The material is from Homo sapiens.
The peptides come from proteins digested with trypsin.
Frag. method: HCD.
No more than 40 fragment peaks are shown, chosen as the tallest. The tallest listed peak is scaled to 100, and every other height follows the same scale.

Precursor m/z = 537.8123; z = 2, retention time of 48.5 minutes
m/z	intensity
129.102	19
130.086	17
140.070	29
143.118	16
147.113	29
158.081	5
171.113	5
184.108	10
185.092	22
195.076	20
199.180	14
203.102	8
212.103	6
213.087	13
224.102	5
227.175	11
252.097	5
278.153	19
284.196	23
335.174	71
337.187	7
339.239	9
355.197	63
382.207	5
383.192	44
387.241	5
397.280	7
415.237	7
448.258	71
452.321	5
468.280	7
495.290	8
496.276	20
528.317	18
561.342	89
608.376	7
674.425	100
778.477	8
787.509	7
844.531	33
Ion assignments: 147.113 y1+ +K, 278.153 y2+ +M, 335.174 y3+ +G, 448.258 y4+ +L, 561.342 y5+ +L, 674.425 y6+ +L, 787.509 y7+ +L, 844.531 y8+ +G, 129.102 y1-H2O+, 130.086 y1-NH3+, 212.103 b2-H2O+, 213.087 b2-NH3+, 382.207 b4-H2O+, 383.192 b4-NH3+, 495.290 b5-H2O+, 496.276 b5-NH3+, 608.376 b6-H2O+, 778.477 b8-H2O+, 528.317 prec-H2O++, 143.118 internal GL-CO, 171.113 internal GL, 199.180 internal LL-CO, 227.175 internal LL, 284.196 internal GLL, 397.280 internal GLLL, 415.237 internal LLGM
Match: QTGLLLLGMK selected as M+1 (strong)
Mods: none
Formula: C48H88N12O13S
Calculated monoisotopic mass: 1072.6315 Da
Intensity explained: 77%
Cleavages seen: 8 of 9